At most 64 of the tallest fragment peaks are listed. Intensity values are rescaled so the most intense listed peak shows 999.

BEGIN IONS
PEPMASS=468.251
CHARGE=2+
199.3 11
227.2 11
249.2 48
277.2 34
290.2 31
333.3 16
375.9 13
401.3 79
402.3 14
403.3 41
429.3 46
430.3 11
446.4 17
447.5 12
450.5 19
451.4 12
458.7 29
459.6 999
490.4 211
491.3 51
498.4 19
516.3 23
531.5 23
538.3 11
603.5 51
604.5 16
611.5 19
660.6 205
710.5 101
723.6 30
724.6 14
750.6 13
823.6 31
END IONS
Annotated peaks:
ion	m/z
y2	290.2
y3	403.3
y4	490.4
y5	603.5
b4	446.4
b4-NH3	429.3
b5-NH3	516.3
parent-H2O 2+	459.6
b4-NH3 M+1	430.3
y4 M+1	491.3
y5 M+1	604.5
Top hit: QGFISLDR, 99%
Modified residues: none
Formula: C41H66N12O13
Monoisotopic mass: 934.4872 Da
Share of listed intensity explained: 66%
Bond coverage: 4 of 7
Order not fixed by the main ion series: Q1-F3, D7-R8

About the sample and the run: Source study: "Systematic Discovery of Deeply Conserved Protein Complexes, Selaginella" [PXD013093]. Taxon: Selaginella moellendorffii. Experimental condition: run type: fraction series; material: green tissue; extract: native protein extract, size exclusion chromatography; fraction: SEC fraction 26. Proteolytic enzyme: trypsin. Source instrument: Orbitrap Fusion Lumos. Fragment masses are of low resolution, good to about 0.5 m/z.